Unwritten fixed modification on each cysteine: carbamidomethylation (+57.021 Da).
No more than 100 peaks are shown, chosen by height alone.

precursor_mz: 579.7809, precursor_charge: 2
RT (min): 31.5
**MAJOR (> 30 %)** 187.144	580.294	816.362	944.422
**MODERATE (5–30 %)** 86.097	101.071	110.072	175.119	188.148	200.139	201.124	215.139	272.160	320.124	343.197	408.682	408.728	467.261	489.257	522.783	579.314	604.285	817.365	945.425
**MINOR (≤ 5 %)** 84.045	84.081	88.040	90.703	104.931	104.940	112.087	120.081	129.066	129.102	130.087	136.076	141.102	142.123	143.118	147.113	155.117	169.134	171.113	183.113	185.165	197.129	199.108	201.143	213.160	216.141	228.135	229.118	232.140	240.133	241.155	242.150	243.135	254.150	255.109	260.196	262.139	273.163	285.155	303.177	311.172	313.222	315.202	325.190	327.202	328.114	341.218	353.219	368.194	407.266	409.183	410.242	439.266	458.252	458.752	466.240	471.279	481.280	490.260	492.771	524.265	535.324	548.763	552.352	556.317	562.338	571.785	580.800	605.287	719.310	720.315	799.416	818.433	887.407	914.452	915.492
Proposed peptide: TIGAPDDWAGR [very high]
Formula: C50H75N15O17; Precursor mass error: +0.6 ppm; Matched intensity: 58%; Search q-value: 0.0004; From protein: Pathogenesis-related protein 5-like (PSYICH_LOCUS6221, A0A9P0CP84); Protein positions: 61-71; Protein's organism: Psylliodes chrysocephalus; Precursor neutral mass: 1157.547 Da
Fragment annotation:
- 175.119: y1 +R
- 232.140: y2 +G
- 303.177: y3 +A
- 489.257: y4 +W
- 604.285: y5 +D
- 719.310: y6 +D
- 816.362: y7 +P
- 408.682: y7 2+
- 887.407: y8 +A
- 944.422: y9 +G
- 215.139: b2 +TI
- 272.160: b3 +G
- 343.197: b4 +A
- 197.129: b2-H2O
- 254.150: b3-H2O
- 325.190: b4-H2O
- 187.144: a2
- 315.202: a4
- 101.071: internal GA-CO
- 129.066: internal GA
- 143.118: internal IG-CO
- 171.113: internal IG
- 242.150: internal IGA
- 328.114: internal PDD
- 86.097: Imm-L/I
- 88.040: Imm-D
- 112.087: Imm-R-NH3
- 188.148: a2 isotope
- 216.141: b2 isotope
- 273.163: b3 isotope
- 409.183: y7 2+ isotope
- 490.260: y4 isotope
- 605.287: y5 isotope
- 720.315: y6 isotope
- 817.365: y7 isotope
- 945.425: y9 isotope

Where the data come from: The sample under study is from Psylliodes chrysocephalus. Protein cleavage by trypsin. Mass spectrometer: Q Exactive. Fragmentation method: HCD.